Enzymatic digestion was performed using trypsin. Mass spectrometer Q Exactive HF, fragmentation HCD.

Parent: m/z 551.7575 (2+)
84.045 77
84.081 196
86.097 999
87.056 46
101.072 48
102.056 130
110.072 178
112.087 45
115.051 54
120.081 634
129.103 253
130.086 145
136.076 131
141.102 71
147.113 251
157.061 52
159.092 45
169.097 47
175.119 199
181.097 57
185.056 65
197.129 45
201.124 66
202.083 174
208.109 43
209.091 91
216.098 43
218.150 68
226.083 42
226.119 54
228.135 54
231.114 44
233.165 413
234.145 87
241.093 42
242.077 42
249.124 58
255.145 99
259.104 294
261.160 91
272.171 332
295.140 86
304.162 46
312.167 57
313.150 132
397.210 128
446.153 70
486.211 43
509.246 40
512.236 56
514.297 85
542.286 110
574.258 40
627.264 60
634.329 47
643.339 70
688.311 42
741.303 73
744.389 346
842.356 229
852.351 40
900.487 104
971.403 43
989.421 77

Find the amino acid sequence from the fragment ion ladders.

At charge 2+, a precursor m/z of 551.7575 gives a neutral mass of 1101.500 Da.

Start at 19.018 (water plus a proton) and follow the y series from the C-terminus:
y1 147.113: +128.095 = K
y2 234.145: +87.032 = S
y3 397.210: +163.065 = Y
y4 512.236: +115.026 = D
y5 627.264: +115.028 = D
y6 741.303: +114.039 = N
y7 842.356: +101.053 = T
y8 989.421: +147.065 = F
From the last y ion up to MH+: 113.09 = L/I

Match: IFTNDDYSK, calculated mass 1101.498 Da. The mass differences alone cannot distinguish L from I.

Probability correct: 99%
Interpreted peaks: imm K-NH3 84.081; imm L/I 86.097; imm N 87.056; imm F 120.081; y1-H2O 129.103; y1-NH3 130.086; imm Y 136.076; y1 147.113; int TN 216.098; int FT-H2O 231.114; a2 233.165; y2 234.145; int FT 249.124; b2 261.160; y3 397.210; int TNDD 446.153; y8-H2O(2+) 486.211; y4 512.236; b5-NH3 574.258; y5 627.264; y6 741.303; y7 842.356; b7-NH3 852.351; y8-H2O 971.403; y8 989.421